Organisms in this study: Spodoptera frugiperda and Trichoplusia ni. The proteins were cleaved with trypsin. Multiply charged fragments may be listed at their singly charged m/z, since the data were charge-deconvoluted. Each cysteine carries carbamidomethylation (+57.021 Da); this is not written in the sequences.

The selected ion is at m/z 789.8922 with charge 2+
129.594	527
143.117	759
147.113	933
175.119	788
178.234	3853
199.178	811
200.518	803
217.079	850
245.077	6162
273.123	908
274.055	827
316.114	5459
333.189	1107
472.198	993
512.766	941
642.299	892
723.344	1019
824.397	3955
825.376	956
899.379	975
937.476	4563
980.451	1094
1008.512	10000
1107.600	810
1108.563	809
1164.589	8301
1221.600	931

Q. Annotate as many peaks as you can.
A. 175.119 -> y1 +R, 333.189 -> y3 +SA, 723.344 -> y6 +QFD, 824.397 -> y7 +T, 937.476 -> y8 +L, 1008.512 -> y9 +A, 1164.589 -> y11 +GV, 245.077 -> b2 +DE, 316.114 -> b3 +A, 472.198 -> b5 +VG, 217.079 -> a2

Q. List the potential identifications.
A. DEAVGVALTQFDSAR, secure, 99%

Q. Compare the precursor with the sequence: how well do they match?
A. Referenced to the computed m/z of 789.8916, the error is +0.8 ppm.

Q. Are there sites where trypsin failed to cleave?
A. The peptide contains none.

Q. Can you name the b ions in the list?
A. b2, b3 and b5.

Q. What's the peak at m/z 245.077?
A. The signal at m/z 245.077 corresponds to b2, namely the first 2 residues (DE), charge 1+.